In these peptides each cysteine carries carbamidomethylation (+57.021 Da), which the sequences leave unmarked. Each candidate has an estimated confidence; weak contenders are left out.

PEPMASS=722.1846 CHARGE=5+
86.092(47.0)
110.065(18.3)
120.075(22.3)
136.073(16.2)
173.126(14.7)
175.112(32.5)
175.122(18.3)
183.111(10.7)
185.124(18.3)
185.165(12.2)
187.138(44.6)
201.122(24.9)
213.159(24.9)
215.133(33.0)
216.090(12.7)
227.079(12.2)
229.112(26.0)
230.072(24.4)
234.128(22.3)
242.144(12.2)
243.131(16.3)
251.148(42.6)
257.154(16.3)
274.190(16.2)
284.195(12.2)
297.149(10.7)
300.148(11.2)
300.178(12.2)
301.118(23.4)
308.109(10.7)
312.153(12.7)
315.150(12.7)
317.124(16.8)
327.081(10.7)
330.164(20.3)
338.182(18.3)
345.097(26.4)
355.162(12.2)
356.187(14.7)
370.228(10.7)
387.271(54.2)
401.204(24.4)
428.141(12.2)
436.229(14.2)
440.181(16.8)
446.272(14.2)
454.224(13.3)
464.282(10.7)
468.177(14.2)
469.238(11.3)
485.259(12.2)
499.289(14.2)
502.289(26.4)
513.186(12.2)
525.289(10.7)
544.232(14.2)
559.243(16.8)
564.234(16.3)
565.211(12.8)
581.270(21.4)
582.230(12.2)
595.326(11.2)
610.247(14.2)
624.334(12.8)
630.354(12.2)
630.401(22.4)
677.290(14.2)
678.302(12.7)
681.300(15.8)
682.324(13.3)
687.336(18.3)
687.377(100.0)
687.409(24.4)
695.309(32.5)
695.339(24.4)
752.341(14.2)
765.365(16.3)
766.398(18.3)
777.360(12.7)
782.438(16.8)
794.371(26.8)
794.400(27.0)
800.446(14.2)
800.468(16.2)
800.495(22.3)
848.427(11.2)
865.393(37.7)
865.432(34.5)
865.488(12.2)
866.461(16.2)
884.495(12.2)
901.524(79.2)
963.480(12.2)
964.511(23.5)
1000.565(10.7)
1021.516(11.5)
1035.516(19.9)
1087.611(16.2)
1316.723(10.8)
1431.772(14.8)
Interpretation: IHSQDNVAVALTDIAAGSVVTIDNDSVTLGQDIVR 0.99
PTMs: none
Molecular formula: C153H256N44O56
Error: +9.1 ppm
Backbone bonds with an ion: 17 of 34
Labelled peaks:
y1 175.122
b2 251.148
y2 274.190
int. VAL 284.195
int. LTD-H2O 312.153
int. LTD 330.164
b3 338.182
y3 387.271
int. ALTD 401.204
y4 502.289
b5-NH3 564.234
b5 581.270
y5 630.354
b6-H2O 677.290
y6 687.377
b6 695.309
b15-NH3 2+ 766.398
b7-NH3 777.360
y7-H2O 782.438
b7 794.371
y7 800.468
b8 865.432
y8-NH3 884.495
y8 901.524
y9 1000.565
y20-NH3 2+ 1021.516
b10 1035.516
y10 1087.611

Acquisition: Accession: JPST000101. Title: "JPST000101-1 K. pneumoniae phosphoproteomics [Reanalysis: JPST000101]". Derived from Klebsiella pneumoniae. Bacterial proteins digested, phosphopeptides enriched, analysed by LC-MS/MS on a TripleTOF 5600. Digestion of the proteins employed trypsin. The experiment used TripleTOF 5600 as its mass spectrometer.